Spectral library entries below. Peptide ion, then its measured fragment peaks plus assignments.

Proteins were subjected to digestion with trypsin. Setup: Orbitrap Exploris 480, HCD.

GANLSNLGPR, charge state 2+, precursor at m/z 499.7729
110.0712 ... 819
120.0807 ... 182
129.0658 ... 271 <b2>
129.1021 ... 676
130.0862 ... 162
136.0756 ... 679
143.1178 ... 162
147.1127 ... 229
157.1335 ... 93
171.1128 ... 196
175.1190 ... 426 <y1>
183.1127 ... 90
187.0714 ... 127
197.1285 ... 301
200.1394 ... 178
201.1236 ... 112
215.1393 ... 609
225.1236 ... 181
228.1344 ... 87
243.1091 ... 293 <b3>
243.1338 ... 179
246.1241 ... 158
247.1080 ... 527
255.1458 ... 93 <y2-NH3>
264.1346 ... 115
272.1727 ... 222 <y2>
274.1192 ... 87
275.1032 ... 106
300.1548 ... 100
306.1667 ... 324
312.1668 ... 102 <y3-NH3>
314.2012 ... 88
329.1933 ... 243 <y3>
345.2246 ... 200
354.1660 ... 150
361.6824 ... 127
369.7159 ... 108 <y7-H2O^2>
372.1764 ... 130
406.2063 ... 320
442.2759 ... 109 <y4>
455.7408 ... 236
457.2879 ... 368
460.1826 ... 107
474.2671 ... 359
494.9159 ... 142
528.3251 ... 782
540.7947 ... 100
545.2718 ... 126
556.3205 ... 273 <y5>
573.2662 ... 236
611.3258 ... 496
627.3931 ... 396
643.3516 ... 1000 <y6>
672.3343 ... 115
738.4243 ... 89 <y7-H2O>
740.3677 ... 317
743.3668 ... 102
756.4354 ... 861 <y7>
766.4176 ... 87
811.4049 ... 825
853.4526 ... 95 <y8-NH3>
870.4758 ... 158 <y8>
872.4133 ... 86
910.4734 ... 249
P(correct): 0.99

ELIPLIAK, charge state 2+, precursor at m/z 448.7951
110.0712 ... 39
120.0807 ... 140
127.0864 ... 17
129.0658 ... 34
129.1022 ... 173 <y1-H2O>
130.0653 ... 17
130.0862 ... 120 <y1-NH3>
136.0756 ... 155
141.0658 ... 22
141.1022 ... 28
143.1179 ... 23
147.1127 ... 221 <y1>
157.1337 ... 18 <IA-CO internal>
169.0968 ... 17
169.1335 ... 16
173.1283 ... 17
175.1187 ... 52
183.1129 ... 34
183.1492 ... 202 <IP-CO internal>
185.1288 ... 27 <IA internal>
185.1649 ... 22
186.1236 ... 61
187.1442 ... 26
197.1285 ... 177
199.1806 ... 65 <LI-CO internal>
200.1396 ... 42 <y2-H2O>
201.1234 ... 30 <y2-NH3>
211.1094 ... 16
211.1442 ... 469 <IP internal>
213.1597 ... 16
214.1190 ... 21
215.1392 ... 492 <a2>
218.1501 ... 219 <y2>
225.1236 ... 96 <b2-H2O>
227.1757 ... 33 <LI internal>
228.1343 ... 48
235.1075 ... 23
243.1343 ... 264 <b2>
246.1813 ... 19
249.1602 ... 33
263.1028 ... 17
271.1896 ... 257 <y5^2>
278.1538 ... 45
282.1817 ... 36
310.2128 ... 41
324.2282 ... 266 <LIP internal>
327.2018 ... 19
331.2340 ... 254 <y3>
347.6731 ... 17
367.2706 ... 42
376.1866 ... 18
395.2652 ... 166 <PLIA internal>
413.2752 ... 34
437.3120 ... 30 <LIPL internal>
444.3179 ... 119 <y4>
456.3189 ... 27
496.2070 ... 20
508.3492 ... 21
523.3603 ... 24
541.3705 ... 1000 <y5>
569.4010 ... 16
621.3598 ... 23
654.4547 ... 160 <y6>
682.4860 ... 16
P(correct): 0.99